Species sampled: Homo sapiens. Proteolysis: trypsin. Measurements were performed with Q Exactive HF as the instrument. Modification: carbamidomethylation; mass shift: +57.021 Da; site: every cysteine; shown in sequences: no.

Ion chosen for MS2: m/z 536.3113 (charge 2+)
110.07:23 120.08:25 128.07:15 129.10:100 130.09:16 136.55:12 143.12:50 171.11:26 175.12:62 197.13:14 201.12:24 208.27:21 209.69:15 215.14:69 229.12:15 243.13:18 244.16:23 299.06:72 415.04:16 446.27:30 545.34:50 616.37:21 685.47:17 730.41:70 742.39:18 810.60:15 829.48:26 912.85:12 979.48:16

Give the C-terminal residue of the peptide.
It is arginine (R).

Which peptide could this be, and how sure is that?
ELVNAVATVR
Assignment confidence: high, 99%

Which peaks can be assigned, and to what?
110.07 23 ?
120.08 25 ?
128.07 15 ?
129.10 100 ?
130.09 16 ?
136.55 12 ?
143.12 50 ?
171.11 26 ?
175.12 62 y1+
197.13 14 ?
201.12 24 ?
208.27 21 ?
209.69 15 ?
215.14 69 a2+
229.12 15 ?
243.13 18 b2+
244.16 23 ?
299.06 72 ?
415.04 16 ?
446.27 30 y4+
545.34 50 y5+
616.37 21 y6+
685.47 17 ?
730.41 70 y7+
742.39 18 ?
810.60 15 ?
829.48 26 y8+
912.85 12 ?
979.48 16 ?

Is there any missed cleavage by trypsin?
Missed sites: 0.

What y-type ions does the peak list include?
y1, y4, y5, y6, y7 and y8.

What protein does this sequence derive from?
Ankyrin repeat domain-containing protein SOWAHC (SOWAHC, Q53LP3), residues 58 to 67.

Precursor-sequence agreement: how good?
A theoretical m/z of 536.3115 puts the error at -0.3 ppm.